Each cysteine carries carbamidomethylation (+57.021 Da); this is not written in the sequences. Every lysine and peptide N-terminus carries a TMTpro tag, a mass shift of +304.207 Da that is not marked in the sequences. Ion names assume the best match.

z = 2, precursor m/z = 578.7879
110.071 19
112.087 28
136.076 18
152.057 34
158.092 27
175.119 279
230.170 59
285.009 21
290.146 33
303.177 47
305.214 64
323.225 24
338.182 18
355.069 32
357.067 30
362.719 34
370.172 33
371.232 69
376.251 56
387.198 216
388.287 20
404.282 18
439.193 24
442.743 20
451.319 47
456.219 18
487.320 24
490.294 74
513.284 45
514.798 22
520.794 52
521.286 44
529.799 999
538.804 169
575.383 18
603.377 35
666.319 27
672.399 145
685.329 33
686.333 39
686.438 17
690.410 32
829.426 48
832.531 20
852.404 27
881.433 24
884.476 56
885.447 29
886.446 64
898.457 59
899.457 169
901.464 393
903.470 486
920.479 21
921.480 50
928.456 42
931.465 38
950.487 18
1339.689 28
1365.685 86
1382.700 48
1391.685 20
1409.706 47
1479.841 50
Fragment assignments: 112.087 immonium R-NH3; 158.092 y1-NH3; 175.119 y1; 290.146 y2; 305.214 tag ion; 370.172 y3-NH3; 376.251 b1; 387.198 y3; 456.219 y4-H3PO4; 490.294 b2; 529.799 parent-H3PO4++; 575.383 a3; 603.377 b3; 672.399 b4-H3PO4; 884.476 b6-H3PO4
First choice: ANLS(ph)PDR [confident, 99%]
PTMs: phosphorylation on S4 | Molecular formula: C39[13C]7H79N12[15N]2O18P | Error: +0.2 ppm | Intensity explained: 43% | Bonds covered: 6 of 6 | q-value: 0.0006 | Source protein: Zinc finger CCCH domain-containing protein 18 (Zc3h18, Q0P678) | Protein positions: 844-850 | Taxon: Mus musculus | Observed mass: 1155.561 Da | Order not fixed by the main ion series: none

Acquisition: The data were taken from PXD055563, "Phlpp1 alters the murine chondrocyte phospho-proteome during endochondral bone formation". The biological material was derived from Mus musculus. The sample: material: chondrocytes; extract: phosphopeptide enriched (Fe-NTA); fraction: 11. Enzyme: trypsin. Acquisition was done on Orbitrap Fusion Lumos.